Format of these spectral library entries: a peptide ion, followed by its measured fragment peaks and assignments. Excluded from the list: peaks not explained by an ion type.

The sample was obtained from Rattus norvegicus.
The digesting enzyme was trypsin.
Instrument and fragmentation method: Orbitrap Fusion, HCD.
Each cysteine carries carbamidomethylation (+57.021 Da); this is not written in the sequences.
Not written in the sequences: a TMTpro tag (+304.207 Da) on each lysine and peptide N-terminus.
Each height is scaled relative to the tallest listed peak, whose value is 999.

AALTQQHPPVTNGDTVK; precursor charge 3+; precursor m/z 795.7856
* 305.215 457 "whole tag"
* 376.252 193 "b1"
* 447.289 239 "b2"
* 451.320 999 "y1"
* 560.373 268 "b3"
* 651.436 200 "y3"
* 661.420 169 "b4"
* 666.378 621 "y10++"
* 789.478 258 "b5"
* 917.536 403 "b6"
* 1054.595 120 "b7"
* 1331.747 184 "y10"
Reliability: confident, 99%

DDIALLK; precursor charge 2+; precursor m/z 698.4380
* 305.214 430 "whole tag"
* 420.241 288 "b1"
* 451.320 999 "y1"
* 535.268 668 "b2"
* 564.404 599 "y2"
* 648.352 370 "b3"
* 677.487 335 "y3"
* 719.389 795 "b4"
* 748.525 169 "y4"
* 832.473 626 "b5"
* 861.609 170 "y5"
* 945.557 355 "b6"
Reliability: fairly confident, 90%
Next best: DDLALLK: doubtful, 10%